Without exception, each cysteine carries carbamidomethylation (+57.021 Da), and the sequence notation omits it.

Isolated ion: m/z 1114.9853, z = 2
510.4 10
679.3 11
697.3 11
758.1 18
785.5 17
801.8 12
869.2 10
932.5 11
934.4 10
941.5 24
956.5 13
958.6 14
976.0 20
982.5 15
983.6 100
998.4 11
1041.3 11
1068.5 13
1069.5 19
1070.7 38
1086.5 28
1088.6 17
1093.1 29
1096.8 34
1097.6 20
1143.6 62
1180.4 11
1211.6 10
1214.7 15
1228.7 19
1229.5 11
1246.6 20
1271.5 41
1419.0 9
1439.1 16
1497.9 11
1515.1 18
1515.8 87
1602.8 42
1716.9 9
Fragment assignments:
510.4,y5
785.5,y7 +CD
983.6,y9 +PT
1143.6,y10 +C
1214.7,y11 +A
1271.5,y12 +G
1515.8,y14 +PF
1602.8,y15 +S
1716.9,y16 +N
932.5,y17^2+ +F
976.0,y18^2+ +S
958.6,b8
1086.5,b10 +GA
1246.6,b11 +C
697.3,b6-17
941.5,b8-17
998.4,b9-17
1068.5,b10-18
1069.5,b10-17
1228.7,b11-18
1229.5,b11-18 iso1
Rank 1: MFSFNSPFGACPTCDGLGQK(+8)
Confidence: 99%
Modified residues: a heavy SILAC label on K20; Chemical formula: C90[13C]6H141N23[15N]2O30S3; Backbone bonds with an ion: 11 of 19; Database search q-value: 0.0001; From protein: UvrABC system protein A (uvrA, P63382); Species: Staphylococcus aureus; Neutral mass: 2227.956 Da; Residues whose order the peaks leave open: M1-F2, P7-F8, P12-T13, C14-D15, G16-K20

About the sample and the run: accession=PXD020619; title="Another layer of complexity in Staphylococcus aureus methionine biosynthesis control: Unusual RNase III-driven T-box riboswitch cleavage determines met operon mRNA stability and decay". Taxonomy: Staphylococcus aureus subsp. aureus str. Newman. The sample: strain: Newman; material: cells; medium: chemically defined medium without methionine; treatment: methionine addition after methionine deprivation; dose: 10 mM methionine. Proteolytic enzyme: trypsin. Expect fragment mass errors of up to 0.5 m/z.